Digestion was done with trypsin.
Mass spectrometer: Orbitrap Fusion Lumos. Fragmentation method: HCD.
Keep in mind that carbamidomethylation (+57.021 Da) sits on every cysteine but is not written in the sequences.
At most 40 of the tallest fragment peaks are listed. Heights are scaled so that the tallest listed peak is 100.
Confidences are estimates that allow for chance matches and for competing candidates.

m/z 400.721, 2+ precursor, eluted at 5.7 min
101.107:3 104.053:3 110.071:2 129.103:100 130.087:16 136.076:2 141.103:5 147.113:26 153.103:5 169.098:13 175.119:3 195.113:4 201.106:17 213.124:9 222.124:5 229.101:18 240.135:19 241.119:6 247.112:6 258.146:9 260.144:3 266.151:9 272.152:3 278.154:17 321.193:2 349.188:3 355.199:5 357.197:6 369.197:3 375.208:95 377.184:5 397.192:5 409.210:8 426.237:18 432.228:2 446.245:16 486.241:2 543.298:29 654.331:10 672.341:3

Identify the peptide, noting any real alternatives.
KEPAPMK
Estimated probability: 99%

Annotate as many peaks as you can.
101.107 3 a1
104.053 3 imm. M
110.071 2 unknown
129.103 100 y1-H2O
130.087 16 y1-NH3
136.076 2 unknown
141.103 5 int(PA-CO)
147.113 26 y1
153.103 5 unknown
169.098 13 int(PA)
175.119 3 unknown
195.113 4 unknown
201.106 17 int(PM-CO)
213.124 9 unknown
222.124 5 unknown
229.101 18 int(PM)
240.135 19 b2-H2O
241.119 6 b2-NH3
247.112 6 unknown
258.146 9 b2
260.144 3 y2-H2O
266.151 9 int(PAP)
272.152 3 y5 2+
278.154 17 y2
321.193 2 unknown
349.188 3 unknown
355.199 5 b3
357.197 6 y3-H2O
369.197 3 unknown
375.208 95 y3
377.184 5 unknown
397.192 5 int(PAPM)
409.210 8 b4-NH3
426.237 18 b4
432.228 2 unknown
446.245 16 y4
486.241 2 unknown
543.298 29 y5
654.331 10 b6
672.341 3 y6

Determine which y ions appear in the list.
y1, y2, y3, y4, y5 and y6.